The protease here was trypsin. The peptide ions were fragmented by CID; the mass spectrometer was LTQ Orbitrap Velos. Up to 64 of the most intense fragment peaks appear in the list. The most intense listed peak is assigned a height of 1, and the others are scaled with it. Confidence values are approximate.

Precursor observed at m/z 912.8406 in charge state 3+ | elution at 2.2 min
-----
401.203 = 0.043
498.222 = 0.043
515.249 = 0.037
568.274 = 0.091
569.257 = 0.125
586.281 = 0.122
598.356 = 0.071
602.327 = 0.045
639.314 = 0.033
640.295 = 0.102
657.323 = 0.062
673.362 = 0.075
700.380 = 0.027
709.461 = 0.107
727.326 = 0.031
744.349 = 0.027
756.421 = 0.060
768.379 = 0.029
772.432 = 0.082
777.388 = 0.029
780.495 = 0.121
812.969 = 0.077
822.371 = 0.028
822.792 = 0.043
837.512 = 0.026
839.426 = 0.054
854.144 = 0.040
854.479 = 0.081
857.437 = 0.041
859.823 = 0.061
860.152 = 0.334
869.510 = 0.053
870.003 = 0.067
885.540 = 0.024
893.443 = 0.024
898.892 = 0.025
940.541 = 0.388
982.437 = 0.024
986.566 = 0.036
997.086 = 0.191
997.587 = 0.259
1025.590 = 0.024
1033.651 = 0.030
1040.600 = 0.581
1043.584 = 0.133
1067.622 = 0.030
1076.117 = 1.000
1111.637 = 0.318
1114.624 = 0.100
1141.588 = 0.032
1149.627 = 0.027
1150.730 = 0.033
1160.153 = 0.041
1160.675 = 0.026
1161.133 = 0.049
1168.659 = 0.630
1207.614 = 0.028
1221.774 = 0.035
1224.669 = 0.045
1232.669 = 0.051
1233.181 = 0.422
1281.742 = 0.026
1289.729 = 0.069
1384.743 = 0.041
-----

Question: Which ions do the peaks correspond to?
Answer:
* 401.203 = b4
* 498.222 = b5-NH3
* 515.249 = b5
* 568.274 = b6-H2O
* 569.257 = b6-NH3
* 586.281 = b6
* 598.356 = y5
* 639.314 = b7-H2O
* 640.295 = b7-NH3
* 657.323 = b7
* 727.326 = b8-NH3
* 744.349 = b8
* 756.421 = y14(2+)
* 812.969 = y15(2+)
* 839.426 = b9-H2O
* 857.437 = b9
* 860.152 = y25(3+)
* 869.510 = y16(2+)
* 940.541 = y18(2+)
* 997.086 = y19(2+)
* 997.587 = y19(2+) 13C
* 1040.600 = y20(2+)
* 1067.622 = y10
* 1076.117 = y21(2+)
* 1111.637 = y22(2+)
* 1160.153 = y23-NH3(2+)
* 1168.659 = y23(2+)
* 1224.669 = y24-NH3(2+)
* 1233.181 = y24(2+)
* 1289.729 = y25(2+)

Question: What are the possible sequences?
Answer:
1. SALQ[Deamidated]NAASIAALLLTTEALVADKPEPK, probability 98%